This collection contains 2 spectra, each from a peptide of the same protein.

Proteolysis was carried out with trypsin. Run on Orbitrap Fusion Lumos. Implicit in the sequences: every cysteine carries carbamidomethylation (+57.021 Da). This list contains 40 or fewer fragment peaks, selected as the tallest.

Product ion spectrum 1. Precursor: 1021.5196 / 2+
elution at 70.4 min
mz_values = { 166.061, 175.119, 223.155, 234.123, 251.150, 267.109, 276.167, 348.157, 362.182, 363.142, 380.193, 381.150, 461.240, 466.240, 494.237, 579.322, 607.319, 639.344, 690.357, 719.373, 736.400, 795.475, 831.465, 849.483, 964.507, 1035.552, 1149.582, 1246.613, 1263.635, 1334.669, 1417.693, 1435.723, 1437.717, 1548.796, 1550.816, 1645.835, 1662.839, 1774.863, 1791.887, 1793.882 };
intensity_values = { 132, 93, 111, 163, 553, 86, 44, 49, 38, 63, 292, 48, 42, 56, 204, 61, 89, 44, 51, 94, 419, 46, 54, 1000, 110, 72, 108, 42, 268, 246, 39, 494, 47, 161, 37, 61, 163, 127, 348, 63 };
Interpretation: LHENLTANNADLPSYITR, confident, 99%
Fragment matches:
  849.483 y7
  251.150 b2
  1435.723 y13
  736.400 y6
  1791.887 y16
  380.193 b3
  1263.635 y11
  1334.669 y12
  494.237 b4
  1662.839 y15
  1548.796 y14
  1774.863 y16-NH3
  223.155 a2
  964.507 y8
  1149.582 y10
  719.373 y6-NH3
  175.119 y1
  607.319 b5
  267.109 HE internal
  1035.552 y9
  363.142 HEN-H2O internal
  579.322 a5
  466.240 a4
  831.465 y7-H2O
  690.357 b6-H2O
  348.157 PSY internal
  381.150 HEN internal
  639.344 y5
  276.167 y2
  461.240 LPSY internal
  1246.613 y11-NH3
  1417.693 y13-H2O
  362.182 b3-H2O

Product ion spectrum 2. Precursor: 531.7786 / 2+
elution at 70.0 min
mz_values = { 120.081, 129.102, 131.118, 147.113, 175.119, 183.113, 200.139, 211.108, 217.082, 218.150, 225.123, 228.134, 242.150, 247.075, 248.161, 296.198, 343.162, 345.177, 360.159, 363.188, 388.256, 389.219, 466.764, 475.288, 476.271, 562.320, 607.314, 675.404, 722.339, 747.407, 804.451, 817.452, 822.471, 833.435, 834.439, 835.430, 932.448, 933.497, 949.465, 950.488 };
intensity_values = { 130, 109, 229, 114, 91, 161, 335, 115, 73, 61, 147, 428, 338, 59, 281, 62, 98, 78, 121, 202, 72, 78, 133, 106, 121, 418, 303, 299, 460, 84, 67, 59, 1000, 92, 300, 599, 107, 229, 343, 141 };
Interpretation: INIDMIDTK, confident, 99%
Fragment matches:
  835.430 y7
  722.339 y6
  228.134 b2
  949.465 y8
  200.139 a2
  607.314 y5
  248.161 y2
  363.188 y3
  360.159 IDM internal
  476.271 y4
  211.108 b2-NH3
  147.113 y1
  129.102 y1-H2O
  932.448 y8-NH3
  343.162 NID internal
  345.177 y3-H2O
  217.082 DT internal
  247.075 DM internal

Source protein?
V-type proton ATPase subunit C (g.38408, A0A1B6EYU4, Cuerna arida).

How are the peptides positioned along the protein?
LHENLTANNADLPSYITR (87-104), INIDMIDTK (377-385).

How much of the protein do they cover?
Coverage = 27/388 residues = 7%.